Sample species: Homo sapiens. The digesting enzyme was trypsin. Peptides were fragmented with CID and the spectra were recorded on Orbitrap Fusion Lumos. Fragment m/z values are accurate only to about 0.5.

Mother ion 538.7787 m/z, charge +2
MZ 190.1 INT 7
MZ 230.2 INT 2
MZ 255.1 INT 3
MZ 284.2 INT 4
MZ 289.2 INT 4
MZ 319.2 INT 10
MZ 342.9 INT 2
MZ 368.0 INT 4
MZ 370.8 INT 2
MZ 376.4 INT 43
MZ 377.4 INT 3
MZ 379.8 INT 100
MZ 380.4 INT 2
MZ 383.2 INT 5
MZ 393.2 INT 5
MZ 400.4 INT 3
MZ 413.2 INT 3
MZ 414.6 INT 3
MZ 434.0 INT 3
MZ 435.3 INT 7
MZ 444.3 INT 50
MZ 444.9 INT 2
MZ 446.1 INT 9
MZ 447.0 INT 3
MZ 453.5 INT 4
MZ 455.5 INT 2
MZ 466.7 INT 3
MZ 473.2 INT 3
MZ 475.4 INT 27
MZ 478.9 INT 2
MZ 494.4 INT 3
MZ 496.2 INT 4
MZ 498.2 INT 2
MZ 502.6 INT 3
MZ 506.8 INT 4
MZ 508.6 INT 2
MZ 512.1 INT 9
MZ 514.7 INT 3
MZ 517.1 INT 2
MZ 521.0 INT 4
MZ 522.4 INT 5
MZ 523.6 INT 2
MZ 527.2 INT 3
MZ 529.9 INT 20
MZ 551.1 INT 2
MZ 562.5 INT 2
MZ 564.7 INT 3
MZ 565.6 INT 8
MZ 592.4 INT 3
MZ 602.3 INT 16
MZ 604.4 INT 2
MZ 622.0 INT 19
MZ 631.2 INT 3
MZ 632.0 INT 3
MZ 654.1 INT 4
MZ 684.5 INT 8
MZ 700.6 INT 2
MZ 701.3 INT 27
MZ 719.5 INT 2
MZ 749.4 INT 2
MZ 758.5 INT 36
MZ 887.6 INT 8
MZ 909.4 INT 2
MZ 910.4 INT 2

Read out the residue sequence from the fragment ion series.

Given a precursor m/z of 538.7787 and a charge of 2+, the neutral mass equals 1075.543 Da.

y series, reading in from the C-terminus, initial value water plus a proton (19.018):
y1 376.4: +357.4 = K(+229.16)
y2 475.4: +99.0 = V
y3 604.4: +129.0 = E
y5 758.5: +154.1 = possibly G + P
y6 887.6: +129.1 = E
From the end of the y ladder to the whole peptide (MH+): 189.0 = residues left unassigned

b series from the N-terminal end, starting value H+ (1.007):
b 190.1: +189.1 = residues left unassigned
b 319.2: +129.1 = E
b 473.2: +154.0 = possibly G + P
b 602.3: +129.1 = E
b 701.3: +99.0 = V
Mass difference, last b ion to MH+ minus H2O: 357.2 = K(+229.16)

The steps fix [gap 189.1]E[gap 154.0]EVK[TMT6plex], where a mass stands for residues that they leave open.

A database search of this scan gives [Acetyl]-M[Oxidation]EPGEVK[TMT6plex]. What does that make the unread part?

189.1: [Acetyl]-M[Oxidation], 189.046 by calculation
154.0: PG, 154.074 by calculation
Whole peptide: calculated 1075.542 Da, measured 1075.543.

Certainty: confident, 99%
Annotation: y(1)+ at 376.4; y(2)+ at 475.4; y(3)+ at 604.4; y(5)+ at 758.5; y(5)++ at 379.8; y(6)+ at 887.6; y(6)++ at 444.3; b(1)+ at 190.1; b(2)+ at 319.2; b(4)+ at 473.2; b(5)+ at 602.3; b(6)+ at 701.3; precursor-H2O++ at 529.9; y(1)+ 13C at 377.4